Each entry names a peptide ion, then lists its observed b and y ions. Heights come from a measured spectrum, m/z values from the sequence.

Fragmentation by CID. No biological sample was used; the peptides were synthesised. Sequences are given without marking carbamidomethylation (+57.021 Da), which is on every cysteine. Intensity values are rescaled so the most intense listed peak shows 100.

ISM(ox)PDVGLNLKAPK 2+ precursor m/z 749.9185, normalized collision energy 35
BEGIN PEAKS
(244.166,10) = y2
(315.203,13) = y3
(348.159,9) = b3
(392.258,2) = y7^2
(420.769,1) = y8^2
(443.298,6) = y4
(445.212,2) = b4
(470.303,3) = y9^2
(527.816,10) = y10^2
(556.382,11) = y5
(560.238,13) = b5
(576.343,39) = y11^2
(628.339,5) = b12^2
(649.860,52) = y12^2
(659.307,9) = b6
(670.425,14) = y6
(676.866,4) = b13^2
(693.376,35) = y13^2
(716.328,4) = b7
(783.509,6) = y7
(829.412,3) = b8
(840.530,41) = y8
(939.599,30) = y9
(943.455,8) = b9
(1054.625,5) = y10
(1056.539,7) = b10
(1151.678,100) = y11
(1184.634,7) = b11
(1255.672,24) = b12
(1298.714,2) = y12
(1352.724,2) = b13
END PEAKS

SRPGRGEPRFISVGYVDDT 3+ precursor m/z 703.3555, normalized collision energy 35
BEGIN PEAKS
(370.694,100) = b7^2
(497.270,20) = b9^2
(554.316,70) = b5
(627.347,20) = b11^2
(670.863,50) = b12^2
(720.397,10) = b13^2
(740.380,80) = b7
(748.908,30) = b14^2
(830.439,50) = b15^2
(879.974,40) = b16^2
(932.963,70) = y17^2
(937.487,30) = b17^2
(995.000,20) = b18^2
(1368.679,30) = y12
END PEAKS

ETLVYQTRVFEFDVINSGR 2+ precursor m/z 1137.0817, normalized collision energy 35
BEGIN PEAKS
(433.215,4) = y4
(443.250,2) = b4
(546.299,5) = y5
(645.368,100) = y6
(719.875,1) = y12^2
(760.395,8) = y7
(770.399,3) = y13^2
(834.429,4) = y14^2
(835.420,2) = b7
(907.463,29) = y8
(915.960,2) = y15^2
(920.978,2) = b15^2
(965.495,29) = y16^2
(991.521,8) = b8
(1022.037,5) = y17^2
(1036.506,9) = y9
(1050.026,2) = b18^2
(1072.560,44) = y18^2
(1090.589,4) = b9
(1183.574,14) = y10
(1237.658,6) = b10
(1282.643,15) = y11
(1366.700,23) = b11
(1513.769,6) = b12
(1628.796,65) = b13
(1727.864,4) = b14
(1840.948,4) = b15
(1954.991,2) = b16
END PEAKS

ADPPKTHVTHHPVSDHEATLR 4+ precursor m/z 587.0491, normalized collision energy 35
BEGIN PEAKS
(363.698,2) = y6^2
(460.288,2) = y4
(540.602,100) = b15^3
(562.788,5) = y10^2
(629.303,1) = b17^3
(631.318,1) = y11^2
(688.024,6) = y18^3
(720.375,18) = y19^3
END PEAKS

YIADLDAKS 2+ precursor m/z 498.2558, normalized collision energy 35
BEGIN PEAKS
(277.155,33) = b2
(305.182,5) = y3
(348.192,4) = b3
(420.209,4) = y4
(445.735,10) = b8^2
(463.219,5) = b4
(533.293,4) = y5
(576.303,3) = b5
(648.320,8) = y6
(691.330,6) = b6
(719.357,100) = y7
(762.367,6) = b7
(832.441,1) = y8
(890.462,4) = b8
END PEAKS

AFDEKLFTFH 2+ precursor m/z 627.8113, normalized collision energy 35
BEGIN PEAKS
(219.113,14) = b2
(303.145,26) = y2
(334.140,24) = b3
(352.684,4) = b6^2
(396.724,14) = y6^2
(404.193,52) = y3
(461.245,22) = y7^2
(463.182,30) = b4
(518.759,74) = y8^2
(550.277,24) = b9^2
(551.261,84) = y4
(591.277,42) = b5
(592.293,100) = y9^2
(664.345,98) = y5
(704.361,50) = b6
(792.440,56) = y6
(851.430,74) = b7
(921.483,46) = y7
(952.477,32) = b8
(1036.510,76) = y8
(1099.546,100) = b9
END PEAKS

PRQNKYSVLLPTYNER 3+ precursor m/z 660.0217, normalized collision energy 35
BEGIN PEAKS
(254.161,1) = b2
(390.188,7) = y6^2
(394.214,4) = b6^2
(437.730,3) = b7^2
(446.730,2) = y7^2
(487.264,7) = b8^2
(496.263,2) = b4
(543.806,21) = b9^2
(581.268,4) = y4
(600.348,67) = b10^2
(624.358,5) = b5
(648.875,2) = b11^2
(682.315,4) = y5
(779.368,100) = y6
(780.930,11) = b13^2
(787.421,4) = b6
(874.453,2) = b7
(892.452,18) = y7
(902.473,4) = b15^2
(973.521,2) = b8
(1005.536,8) = y8
(1086.605,2) = b9
(1104.605,1) = y9
(1199.690,4) = b10
END PEAKS

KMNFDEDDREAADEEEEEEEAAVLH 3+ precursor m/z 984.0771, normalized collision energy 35
BEGIN PEAKS
(368.229,3) = y3
(374.186,1) = b3
(439.266,2) = y4
(510.303,4) = y5
(521.254,1) = b4
(636.281,8) = b5
(639.346,4) = y6
(640.764,3) = b10^2
(676.283,4) = b11^2
(711.801,7) = b12^2
(765.324,3) = b6
(768.389,6) = y7
(769.315,47) = b13^2
(833.836,11) = b14^2
(880.351,20) = b7
(897.431,7) = y8
(898.357,19) = b15^2
(962.879,17) = b16^2
(995.378,9) = b8
(1026.474,6) = y9
(1027.400,23) = b17^2
(1035.940,36) = y18^2
(1091.921,21) = b18^2
(1093.454,9) = y19^2
(1155.516,6) = y10
(1156.443,19) = b19^2
(1157.975,16) = y20^2
(1215.489,8) = y21^2
(1220.964,17) = b20^2
(1256.482,18) = b21^2
(1280.521,2) = b10
(1284.559,11) = y11
(1289.023,7) = y22^2
(1292.001,51) = b22^2
(1341.535,73) = b23^2
(1346.044,20) = y23^2
(1351.558,2) = b11
(1398.077,100) = b24^2
(1411.564,30) = y24^2
(1413.602,14) = y12
(1422.595,2) = b12
(1528.629,2) = y13
(1537.622,3) = b13
(1599.666,1) = y14
(1670.703,1) = y15
(1795.708,1) = b15
END PEAKS

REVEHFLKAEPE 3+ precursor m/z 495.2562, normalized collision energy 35
BEGIN PEAKS
(245.113,48) = y2
(286.151,2) = b2
(326.164,88) = b5^2
(385.219,3) = b3
(399.698,39) = b6^2
(417.224,6) = y7^2
(445.193,2) = y4
(456.240,18) = b7^2
(485.753,22) = y8^2
(514.262,40) = b4
(520.288,12) = b8^2
(550.275,1) = y9^2
(555.806,18) = b9^2
(573.288,28) = y5
(599.809,2) = y10^2
(620.328,100) = b10^2
(651.321,37) = b5
(664.330,2) = y11^2
(668.854,8) = b11^2
(686.372,38) = y6
(798.389,5) = b6
(833.440,24) = y7
(911.473,8) = b7
END PEAKS

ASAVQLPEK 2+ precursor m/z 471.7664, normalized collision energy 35
BEGIN PEAKS
(147.113,5) = y1
(159.076,8) = b2
(230.114,13) = b3
(243.650,3) = y4^2
(276.155,3) = y2
(307.679,3) = y5^2
(329.182,33) = b4
(357.213,11) = y6^2
(373.208,100) = y3
(392.732,44) = y7^2
(436.248,22) = y8^2
(457.241,24) = b5
(486.292,44) = y4
(570.325,59) = b6
(614.351,84) = y5
(667.377,5) = b7
(713.419,38) = y6
(784.456,46) = y7
(796.420,11) = b8
(871.488,3) = y8
END PEAKS

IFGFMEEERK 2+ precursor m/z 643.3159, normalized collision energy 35
BEGIN PEAKS
(261.160,11) = b2
(303.214,15) = y2
(318.181,14) = b3
(411.195,5) = y6^2
(432.257,14) = y3
(465.250,5) = b4
(484.729,13) = y7^2
(513.240,87) = y8^2
(561.299,22) = y4
(570.263,3) = b9^2
(586.774,100) = y9^2
(596.290,6) = b5
(690.342,26) = y5
(725.333,3) = b6
(821.382,52) = y6
(854.375,4) = b7
(968.451,13) = y7
(983.418,11) = b8
(1025.472,78) = y8
(1139.519,12) = b9
(1172.541,5) = y9
END PEAKS

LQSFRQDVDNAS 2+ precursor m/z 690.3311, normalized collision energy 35
BEGIN PEAKS
(242.150,3) = b2
(329.182,2) = b3
(406.157,4) = y4
(487.756,5) = b8^2
(505.225,3) = y5
(545.270,3) = b9^2
(602.291,16) = b10^2
(620.252,11) = y6
(632.352,5) = b5
(633.789,5) = y11^2
(637.810,100) = b11^2
(748.311,3) = y7
(760.410,3) = b6
(875.437,5) = b7
(904.412,2) = y8
(974.505,16) = b8
(1051.480,2) = y9
(1089.532,6) = b9
(1138.512,12) = y10
END PEAKS

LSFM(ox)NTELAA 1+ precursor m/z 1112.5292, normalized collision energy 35
BEGIN PEAKS
(495.227,3) = b4
(504.266,1) = y5
(609.270,4) = b5
(710.318,5) = b6
(765.345,1) = y7
(839.360,26) = b7
(912.413,7) = y8
(952.444,40) = b8
(1023.482,100) = b9
END PEAKS